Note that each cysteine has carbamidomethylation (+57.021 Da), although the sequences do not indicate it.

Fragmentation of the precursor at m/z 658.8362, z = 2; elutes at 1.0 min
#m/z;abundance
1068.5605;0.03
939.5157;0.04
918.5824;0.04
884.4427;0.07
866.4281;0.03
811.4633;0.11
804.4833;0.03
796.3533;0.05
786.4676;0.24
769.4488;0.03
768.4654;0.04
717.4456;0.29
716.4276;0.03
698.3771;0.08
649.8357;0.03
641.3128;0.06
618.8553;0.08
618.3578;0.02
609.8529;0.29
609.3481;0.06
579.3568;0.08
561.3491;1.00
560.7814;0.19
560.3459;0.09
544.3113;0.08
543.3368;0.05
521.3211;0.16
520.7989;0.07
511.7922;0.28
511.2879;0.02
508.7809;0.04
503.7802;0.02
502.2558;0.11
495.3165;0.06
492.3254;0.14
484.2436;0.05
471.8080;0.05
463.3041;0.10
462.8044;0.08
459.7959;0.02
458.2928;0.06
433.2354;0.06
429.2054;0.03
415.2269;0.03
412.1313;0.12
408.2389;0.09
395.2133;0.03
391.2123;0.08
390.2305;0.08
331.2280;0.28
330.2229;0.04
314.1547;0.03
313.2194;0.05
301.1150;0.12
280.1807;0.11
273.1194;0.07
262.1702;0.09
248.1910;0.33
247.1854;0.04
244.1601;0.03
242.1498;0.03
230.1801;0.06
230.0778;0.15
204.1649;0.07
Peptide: GGDAK(+4.03)S(+79.97)PVLQEK(+4.03)
Assignment confidence: 0.90
Close rivals: none found
Molecular formula: C52H82[2H]8N15O22P | Calculated monoisotopic mass: 1315.6625 Da | Precursor mass error: -3.5 ppm | Bond coverage: 7 of 11 | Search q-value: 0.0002 | Source protein: Zinc finger protein 316 (ZNF316, A6NFI3) | Location: 107-118 | Species: Homo sapiens | Observed mass: 1315.658 Da | Stretches of unproven order: G1-D3, P7-V8, E11-K12
Assignments:
| m/z | ion |
|---|---|
| 230.08 | b3 |
| 262.17 | y2-18 |
| 273.12 | a4 |
| 280.18 | y2 |
| 301.12 | b4 |
| 390.23 | y3-18 |
| 391.21 | y3-17 |
| 408.24 | y3 |
| 415.23 | b5-18 |
| 433.24 | b5 |
| 459.80 | y8-98(2+) |
| 495.32 | y9-98(2+) |
| 502.26 | b6-98 |
| 508.78 | y8(2+) |
| 521.32 | y4 |
| 609.85 | precursor-98(2+) |
| 649.84 | precursor-18(2+) |
| 698.38 | b8-98 |
| 717.45 | y6 |
| 786.47 | y7-98 |
| 796.35 | b8 |
| 811.46 | b9-98 |
| 866.43 | y7-18 |
| 884.44 | y7 |
| 918.58 | y8-98 |
| 939.52 | b10-98 |
| 1068.56 | b11-98 |

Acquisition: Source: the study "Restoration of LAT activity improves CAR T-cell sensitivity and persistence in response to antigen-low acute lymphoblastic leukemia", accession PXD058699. Source species: Homo sapiens. The digest was prepared with trypsin. Instrument: Q Exactive HF-X, HCD.